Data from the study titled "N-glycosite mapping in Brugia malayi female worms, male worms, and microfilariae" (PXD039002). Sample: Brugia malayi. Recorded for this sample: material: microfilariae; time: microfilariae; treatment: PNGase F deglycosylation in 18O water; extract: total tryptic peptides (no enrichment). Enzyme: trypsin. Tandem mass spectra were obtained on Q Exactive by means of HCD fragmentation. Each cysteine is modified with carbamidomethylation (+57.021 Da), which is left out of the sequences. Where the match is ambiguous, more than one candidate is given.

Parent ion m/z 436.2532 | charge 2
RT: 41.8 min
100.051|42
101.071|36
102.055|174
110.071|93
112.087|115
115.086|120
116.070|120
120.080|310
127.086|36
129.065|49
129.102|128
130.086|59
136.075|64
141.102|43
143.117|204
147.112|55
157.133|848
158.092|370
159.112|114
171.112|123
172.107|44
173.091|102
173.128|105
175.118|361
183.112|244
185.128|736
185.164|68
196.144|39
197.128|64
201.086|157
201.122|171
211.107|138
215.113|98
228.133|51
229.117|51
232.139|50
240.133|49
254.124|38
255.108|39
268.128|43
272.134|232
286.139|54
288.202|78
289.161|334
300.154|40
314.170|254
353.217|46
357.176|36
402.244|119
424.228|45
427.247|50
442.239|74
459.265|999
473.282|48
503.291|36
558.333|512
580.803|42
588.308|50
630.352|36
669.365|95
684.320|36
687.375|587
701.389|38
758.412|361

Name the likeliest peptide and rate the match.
{"LAEVGLGGR": "99%"}

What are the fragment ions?
102.055 (Imm-E), 112.087 (Imm-R-NH3), 143.117 (internal GL-CO), 157.133 (a2), 158.092 (y1-NH3), 171.112 (internal GL), 173.091 (internal AE-CO), 175.118 (y1), 185.128 (b2), 201.086 (internal AE), 201.122 (internal EV-CO), 211.107 (internal EV-H2O), 215.113 (y2-NH3), 228.133 (internal GLG), 229.117 (internal EV), 232.139 (y2), 268.128 (internal EVG-H2O), 272.134 (y3-NH3), 286.139 (internal EVG), 289.161 (y3), 300.154 (internal AEV), 314.170 (b3), 357.176 (internal AEVG), 402.244 (y4), 427.247 (precursor-H2O(2+)), 442.239 (y5-NH3), 459.265 (y5), 558.333 (y6), 669.365 (y7-H2O), 687.375 (y7), 758.412 (y8)

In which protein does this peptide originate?
Bm4103 (Bm4103, A0A1I9GCJ8), residues 121 to 129 (other genes whose proteins hold it: 2).

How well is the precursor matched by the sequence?
-0.5 ppm, based on a calculated m/z of 436.2534.